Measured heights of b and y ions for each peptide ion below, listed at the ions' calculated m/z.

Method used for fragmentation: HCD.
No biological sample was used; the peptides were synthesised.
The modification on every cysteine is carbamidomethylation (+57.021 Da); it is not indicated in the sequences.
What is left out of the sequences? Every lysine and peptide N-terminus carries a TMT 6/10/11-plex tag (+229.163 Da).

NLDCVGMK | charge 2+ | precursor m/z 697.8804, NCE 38
344.213;73 b1
376.276;74 y1
457.297;24 b2
507.316;17 y2
564.338;74 y3
572.324;100 b3
663.406;16 y4
732.355;32 b4
823.437;44 y5
831.423;21 b5
888.445;22 b6
938.464;17 y6
1051.548;16 y7

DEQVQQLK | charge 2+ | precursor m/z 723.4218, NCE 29
345.197;58 b1
376.276;100 y1
474.240;71 b2
489.360;27 y2
602.298;53 b3
617.418;23 y3
701.367;58 b4
745.477;61 y4
829.425;21 b5
844.545;26 y5
957.484;61 b6
972.604;48 y6
1070.568;78 b7
1101.646;52 y7

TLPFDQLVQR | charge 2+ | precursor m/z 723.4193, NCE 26
175.119;37 y1
303.178;6 y2
331.218;50 b1
402.246;6 y3
444.302;91 b2
515.330;4 y4
643.389;100 y5
688.423;7 b4
758.416;3 y6
803.450;68 b5
931.509;9 b6
1002.537;39 y8
1044.593;8 b7
1115.621;6 y9
1143.661;4 b8
1271.720;5 b9

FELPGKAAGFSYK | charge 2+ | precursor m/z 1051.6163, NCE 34
376.276;23 y1
377.239;22 b1
506.281;100 b2
539.339;12 y2
565.852;3 b6^2
601.371;2 b7^2
619.365;39 b3
626.371;14 y3
665.400;4 y8^2
693.911;2 y9^2
716.418;4 b4
738.934;3 b10^2
742.437;26 y10^2
773.440;10 y4
782.450;2 b11^2
798.979;9 y11^2
830.461;20 y5
863.501;3 y12^2
863.982;2 b12^2
901.498;15 y6
972.535;17 y7
1130.697;14 b6
1201.734;8 b7
1272.772;7 b8
1329.793;14 y8
1386.815;7 y9
1476.861;4 b10
1483.867;40 y10
1563.894;2 b11
1725.994;3 y12
1726.957;4 b12

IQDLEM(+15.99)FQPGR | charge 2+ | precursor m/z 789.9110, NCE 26
175.119;11 y1
232.140;2 y2
329.193;37 y3
343.254;44 b1
457.252;7 y4
471.313;16 b2
586.340;100 b3
604.320;8 y5
699.424;12 b4
751.356;14 y6
828.466;32 b5
880.398;6 y7
975.502;11 b6
993.482;51 y8
1108.509;10 y9
1122.570;10 b7
1236.568;24 y10
1250.629;31 b8
1404.703;5 b10

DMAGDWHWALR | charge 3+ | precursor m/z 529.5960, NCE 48
175.119;67 y1
288.203;11 y2
341.693;7 y5^2
345.197;67 b1
359.240;38 y3
476.238;40 b2
545.319;72 y4
547.275;22 b3
604.296;21 b4
682.378;14 y5
719.323;100 b5
868.458;3 y6
905.402;4 b6
1040.506;1 y8

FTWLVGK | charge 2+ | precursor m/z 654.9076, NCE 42
376.276;43 y1
377.239;68 b1
433.297;100 y2
478.286;71 b2
532.366;72 y3
645.450;41 y4
664.366;63 b3
777.450;54 b4
831.529;21 y5
876.518;22 b5
932.577;20 y6

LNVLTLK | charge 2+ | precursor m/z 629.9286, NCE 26
343.254;100 b1
376.276;100 y1
457.297;50 b2
489.360;50 y2
556.366;100 b3
590.407;75 y3
669.450;75 b4
703.492;100 y4
770.497;50 b5
802.560;75 y5
883.581;50 b6
916.603;100 y6

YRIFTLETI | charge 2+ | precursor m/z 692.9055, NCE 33
132.102;10 y1
233.150;30 y2
405.247;4 b4^2
455.771;10 b5^2
512.313;13 b6^2
549.335;3 b2
576.324;4 y5
576.834;100 b7^2
627.358;56 b8^2
910.535;4 b5
1023.619;8 b6
1152.661;20 b7
1253.709;3 b8

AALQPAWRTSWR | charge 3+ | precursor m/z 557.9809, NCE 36
175.119;78 y1
301.207;22 b1
353.193;3 y5^2
361.198;7 y2
372.244;74 b2
446.233;5 y6^2
448.230;9 y3
485.328;100 b3
530.278;16 y8^2
549.278;27 y4
562.332;9 b8^2
594.307;5 y9^2
612.856;3 b9^2
613.387;78 b4
650.849;9 y10^2
656.372;15 b10^2
686.368;19 y11^2
705.379;1 y5
749.412;19 b11^2
781.477;13 b6
891.458;2 y6
967.556;2 b7
1059.548;7 y8
1187.607;1 y9
1311.737;2 b10

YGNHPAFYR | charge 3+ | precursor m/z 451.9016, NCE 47
175.119;100 y1
338.182;17 y2
393.234;60 b1
450.255;80 b2
485.251;30 y3
556.288;65 y4
564.298;78 b3
653.341;34 y5
701.357;5 b4